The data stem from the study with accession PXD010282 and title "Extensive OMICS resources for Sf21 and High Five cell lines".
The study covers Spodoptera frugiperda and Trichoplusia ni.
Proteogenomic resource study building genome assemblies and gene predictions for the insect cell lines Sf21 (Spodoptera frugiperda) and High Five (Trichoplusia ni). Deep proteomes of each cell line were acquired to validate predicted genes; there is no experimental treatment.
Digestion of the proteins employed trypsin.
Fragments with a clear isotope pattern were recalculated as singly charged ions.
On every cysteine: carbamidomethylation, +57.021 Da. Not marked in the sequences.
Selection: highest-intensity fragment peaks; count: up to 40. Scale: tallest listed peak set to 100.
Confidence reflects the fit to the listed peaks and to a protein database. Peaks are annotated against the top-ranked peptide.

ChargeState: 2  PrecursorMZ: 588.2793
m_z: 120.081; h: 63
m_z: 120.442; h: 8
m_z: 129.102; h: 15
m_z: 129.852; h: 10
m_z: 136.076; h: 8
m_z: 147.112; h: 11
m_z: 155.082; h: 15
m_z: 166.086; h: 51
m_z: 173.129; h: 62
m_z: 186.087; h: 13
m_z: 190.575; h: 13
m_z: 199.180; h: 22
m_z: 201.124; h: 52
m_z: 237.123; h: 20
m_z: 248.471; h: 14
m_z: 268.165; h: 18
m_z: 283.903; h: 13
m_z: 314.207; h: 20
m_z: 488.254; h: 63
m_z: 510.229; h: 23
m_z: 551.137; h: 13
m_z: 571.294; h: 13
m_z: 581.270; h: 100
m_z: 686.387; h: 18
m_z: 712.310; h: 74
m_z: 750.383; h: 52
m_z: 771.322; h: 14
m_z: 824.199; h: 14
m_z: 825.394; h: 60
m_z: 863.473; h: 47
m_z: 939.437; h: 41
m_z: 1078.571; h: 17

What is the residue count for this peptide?
Length: 11 residues.

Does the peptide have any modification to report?
The answer is no.

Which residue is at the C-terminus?
The residue is phenylalanine (F).

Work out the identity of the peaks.
120.081: immonium F | 166.086: y1 | 186.087: int(NA) | 237.123: y2 | 510.229: b5 | 581.270: b6 | 712.310: b7 | 825.394: b8 | 939.437: b9

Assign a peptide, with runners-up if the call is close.
ASDHVAMLNAF [99%]

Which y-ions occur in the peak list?
y1 and y2.